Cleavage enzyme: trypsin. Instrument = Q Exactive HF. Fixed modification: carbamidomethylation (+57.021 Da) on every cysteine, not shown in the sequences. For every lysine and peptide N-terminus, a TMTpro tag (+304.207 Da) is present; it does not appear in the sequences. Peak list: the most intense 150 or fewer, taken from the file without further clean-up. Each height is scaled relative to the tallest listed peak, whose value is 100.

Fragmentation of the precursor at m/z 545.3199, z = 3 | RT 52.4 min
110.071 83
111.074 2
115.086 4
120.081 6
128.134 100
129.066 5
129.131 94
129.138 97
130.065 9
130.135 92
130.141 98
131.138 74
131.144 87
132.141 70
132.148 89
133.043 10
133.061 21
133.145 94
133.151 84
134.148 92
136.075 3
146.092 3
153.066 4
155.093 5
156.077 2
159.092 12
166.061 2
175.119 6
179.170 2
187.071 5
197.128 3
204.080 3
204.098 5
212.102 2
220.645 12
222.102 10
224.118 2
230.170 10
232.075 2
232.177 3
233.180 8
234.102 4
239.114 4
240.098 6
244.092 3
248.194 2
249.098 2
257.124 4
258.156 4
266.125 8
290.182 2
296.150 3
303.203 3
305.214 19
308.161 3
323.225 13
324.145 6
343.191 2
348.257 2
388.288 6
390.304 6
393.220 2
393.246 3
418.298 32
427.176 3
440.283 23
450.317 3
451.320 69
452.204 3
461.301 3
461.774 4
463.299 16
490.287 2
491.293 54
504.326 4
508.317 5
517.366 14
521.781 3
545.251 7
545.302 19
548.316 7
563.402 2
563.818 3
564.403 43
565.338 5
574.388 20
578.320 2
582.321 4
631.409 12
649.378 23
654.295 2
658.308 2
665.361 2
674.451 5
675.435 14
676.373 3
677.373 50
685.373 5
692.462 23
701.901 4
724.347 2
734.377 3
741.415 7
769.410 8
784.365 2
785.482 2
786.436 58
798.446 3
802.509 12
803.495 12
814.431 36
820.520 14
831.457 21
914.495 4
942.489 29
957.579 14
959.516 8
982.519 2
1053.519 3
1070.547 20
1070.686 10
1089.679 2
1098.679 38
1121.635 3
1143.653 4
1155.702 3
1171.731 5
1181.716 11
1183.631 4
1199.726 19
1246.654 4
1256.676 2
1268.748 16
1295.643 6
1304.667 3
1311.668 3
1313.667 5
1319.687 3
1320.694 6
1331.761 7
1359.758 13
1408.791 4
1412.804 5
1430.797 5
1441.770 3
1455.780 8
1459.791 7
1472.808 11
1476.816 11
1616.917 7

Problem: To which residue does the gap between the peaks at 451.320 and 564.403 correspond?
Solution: The step is 113.083; leucine or isoleucine (L/I) has residue mass 113.084 and matches it.

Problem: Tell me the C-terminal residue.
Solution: K, that is, lysine.

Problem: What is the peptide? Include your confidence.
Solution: WWHQQIK (confidence 0.99)

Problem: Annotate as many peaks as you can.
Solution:
- 451.320: y1
- 564.403: y2
- 692.462: y3
- 820.520: y4
- 957.579: y5
- 1143.653: y6
- 491.293: b1
- 677.373: b2
- 814.431: b3
- 942.489: b4
- 1070.547: b5
- 1183.631: b6
- 674.451: y3-18
- 675.435: y3-17
- 802.509: y4-18
- 803.495: y4-17
- 563.818: y6-17(2+)
- 1053.519: b5-17
- 463.299: a1
- 649.378: a2
- 786.436: a3
- 914.495: a4
- 257.124: internal QQ
- 266.125: internal HQ
- 296.150: internal WH-28
- 324.145: internal WH
- 452.204: internal WHQ
- 110.071: Imm-H
- 159.092: Imm-W
- 305.214: cleaved tag
- 128.134: reporter ion
- 129.131: reporter ion
- 129.138: reporter ion
- 130.135: reporter ion
- 130.141: reporter ion
- 131.138: reporter ion
- 131.144: reporter ion
- 132.141: reporter ion
- 132.148: reporter ion
- 133.145: reporter ion
- 133.151: reporter ion
- 134.148: reporter ion
- 111.074: Imm-H+i

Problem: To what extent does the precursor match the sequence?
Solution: Taking 545.3201 as the calculated m/z, the error equals -0.4 ppm.